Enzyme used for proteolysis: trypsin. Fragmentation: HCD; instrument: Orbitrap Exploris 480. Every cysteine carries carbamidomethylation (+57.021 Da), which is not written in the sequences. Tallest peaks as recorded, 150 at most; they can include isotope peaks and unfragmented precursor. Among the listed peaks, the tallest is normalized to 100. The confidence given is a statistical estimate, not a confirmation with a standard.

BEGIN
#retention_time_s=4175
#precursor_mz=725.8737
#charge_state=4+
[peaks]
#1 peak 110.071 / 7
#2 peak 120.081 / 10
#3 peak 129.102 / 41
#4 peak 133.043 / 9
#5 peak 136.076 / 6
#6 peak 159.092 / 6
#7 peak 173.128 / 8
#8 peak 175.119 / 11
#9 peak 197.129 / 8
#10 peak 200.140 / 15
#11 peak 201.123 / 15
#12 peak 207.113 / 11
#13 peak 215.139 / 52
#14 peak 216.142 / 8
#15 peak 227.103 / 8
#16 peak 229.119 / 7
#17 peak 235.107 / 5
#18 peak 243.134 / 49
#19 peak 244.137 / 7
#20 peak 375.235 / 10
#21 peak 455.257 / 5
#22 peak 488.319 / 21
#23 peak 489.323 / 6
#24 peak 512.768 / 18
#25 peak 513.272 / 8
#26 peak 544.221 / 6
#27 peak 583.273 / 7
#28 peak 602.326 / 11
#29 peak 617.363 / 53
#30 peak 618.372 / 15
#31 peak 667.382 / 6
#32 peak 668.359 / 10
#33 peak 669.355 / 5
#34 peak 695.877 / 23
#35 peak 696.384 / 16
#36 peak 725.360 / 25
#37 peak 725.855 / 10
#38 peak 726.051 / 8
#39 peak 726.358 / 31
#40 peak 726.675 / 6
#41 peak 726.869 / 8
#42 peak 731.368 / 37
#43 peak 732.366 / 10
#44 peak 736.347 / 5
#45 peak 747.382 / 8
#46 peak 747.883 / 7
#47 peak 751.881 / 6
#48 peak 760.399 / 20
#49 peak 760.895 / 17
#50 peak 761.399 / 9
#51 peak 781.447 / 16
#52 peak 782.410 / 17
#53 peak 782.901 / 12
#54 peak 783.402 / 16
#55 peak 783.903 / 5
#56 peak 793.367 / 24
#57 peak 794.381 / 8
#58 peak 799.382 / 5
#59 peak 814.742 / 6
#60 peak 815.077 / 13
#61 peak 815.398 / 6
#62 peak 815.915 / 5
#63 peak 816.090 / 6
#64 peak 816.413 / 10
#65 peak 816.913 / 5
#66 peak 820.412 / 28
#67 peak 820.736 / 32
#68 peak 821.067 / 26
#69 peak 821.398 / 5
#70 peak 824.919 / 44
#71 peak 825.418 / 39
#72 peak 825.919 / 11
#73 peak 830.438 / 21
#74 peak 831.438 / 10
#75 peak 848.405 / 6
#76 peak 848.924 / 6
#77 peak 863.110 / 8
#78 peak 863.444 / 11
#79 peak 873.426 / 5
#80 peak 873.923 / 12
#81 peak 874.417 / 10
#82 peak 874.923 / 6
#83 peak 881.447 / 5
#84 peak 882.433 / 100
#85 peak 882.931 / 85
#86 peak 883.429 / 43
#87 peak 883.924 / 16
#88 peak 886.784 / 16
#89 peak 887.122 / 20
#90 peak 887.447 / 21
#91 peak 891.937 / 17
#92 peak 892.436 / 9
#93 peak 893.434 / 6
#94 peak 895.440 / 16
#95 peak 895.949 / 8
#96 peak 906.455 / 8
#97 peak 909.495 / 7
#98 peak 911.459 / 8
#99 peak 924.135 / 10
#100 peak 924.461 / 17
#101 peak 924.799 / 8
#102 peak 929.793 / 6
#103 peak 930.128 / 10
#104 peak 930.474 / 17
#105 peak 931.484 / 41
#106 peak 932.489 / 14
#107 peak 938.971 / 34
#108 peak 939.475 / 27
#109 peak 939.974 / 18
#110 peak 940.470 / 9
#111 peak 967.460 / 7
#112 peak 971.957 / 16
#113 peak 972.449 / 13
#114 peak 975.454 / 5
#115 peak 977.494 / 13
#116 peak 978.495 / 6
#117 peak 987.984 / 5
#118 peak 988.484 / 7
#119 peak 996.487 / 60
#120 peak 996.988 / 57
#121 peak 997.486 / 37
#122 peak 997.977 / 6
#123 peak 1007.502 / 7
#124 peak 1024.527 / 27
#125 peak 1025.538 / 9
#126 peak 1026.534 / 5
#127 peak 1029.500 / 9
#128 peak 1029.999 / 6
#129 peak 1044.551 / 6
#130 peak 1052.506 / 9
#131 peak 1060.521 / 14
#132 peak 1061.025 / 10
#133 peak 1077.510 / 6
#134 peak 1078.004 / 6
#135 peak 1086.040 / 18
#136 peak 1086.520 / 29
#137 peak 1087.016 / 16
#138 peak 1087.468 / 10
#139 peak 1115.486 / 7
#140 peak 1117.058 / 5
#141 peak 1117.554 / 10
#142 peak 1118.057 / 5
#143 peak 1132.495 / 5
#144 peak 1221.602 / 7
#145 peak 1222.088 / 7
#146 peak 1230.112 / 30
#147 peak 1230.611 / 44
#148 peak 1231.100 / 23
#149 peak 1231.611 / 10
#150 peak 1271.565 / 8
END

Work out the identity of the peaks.
120.081 -> imm F; 173.128 -> VT-CO internal; 175.119 -> y1; 200.140 -> AK internal; 201.123 -> VT internal; 215.139 -> a2; 216.142 -> a2 13C; 227.103 -> PE internal; 229.119 -> DL internal; 243.134 -> b2; 244.137 -> b2 13C; 375.235 -> y3; 455.257 -> b8^2; 488.319 -> y4; 489.323 -> y4 13C; 512.768 -> b9^2; 513.272 -> b9^2 13C; 583.273 -> PELQD internal; 617.363 -> y5; 618.372 -> y5 13C; 668.359 -> b6; 695.877 -> y11^2; 696.384 -> y11^2 13C; 751.881 -> y12-NH3^2; 760.399 -> y12^2; 760.895 -> y12^2 13C; 761.399 -> y12^2 13C2; 781.447 -> b7; 815.915 -> y13-H2O^2; 816.413 -> y13-NH3^2; 816.913 -> y13-NH3^2 13C; 820.412 -> y20^3; 824.919 -> y13^2; 825.418 -> y13^2 13C; 825.919 -> y13^2 13C2; 863.110 -> y21^3; 863.444 -> y21^3 13C; 873.426 -> y14-H2O^2; 873.923 -> y14-NH3^2; 882.433 -> y14^2; 882.931 -> y14^2 13C; 883.429 -> y14^2 13C2; 883.924 -> y14^2 13C3; 886.784 -> y22^3; 887.122 -> y22^3 13C; 909.495 -> b8; 929.793 -> y23^3; 930.128 -> y23^3 13C; 938.971 -> y15^2; 939.475 -> y15^2 13C; 939.974 -> y15^2 13C2; 940.470 -> y15^2 13C3; 987.984 -> y16-NH3^2; 988.484 -> y16-NH3^2 13C; 996.487 -> y16^2; 996.988 -> y16^2 13C; 997.486 -> y16^2 13C2; 1007.502 -> b9-NH3; 1024.527 -> b9; 1025.538 -> b9 13C; 1026.534 -> b9 13C2; 1060.521 -> y17^2; 1061.025 -> y17^2 13C; 1077.510 -> b18-NH3^2; 1078.004 -> b18-NH3^2 13C; 1117.058 -> y18^2; 1117.554 -> y18^2 13C; 1118.057 -> y18^2 13C2; 1221.602 -> y20-NH3^2; 1230.112 -> y20^2; 1230.611 -> y20^2 13C

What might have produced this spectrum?
- LEAKPELQDLDEEFRENNIEIVTR, 99%

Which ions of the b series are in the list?
b2, b6, b7, b8 and b9.

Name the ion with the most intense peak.
You are looking at y14^2 at m/z 882.433, which corresponds to the last 14 residues (DEEFRENNIEIVTR), charge 2+.

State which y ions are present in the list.
y1, y3, y4, y5, y11, y12, y13, y14, y15, y16, y17, y18, y20, y21, y22 and y23.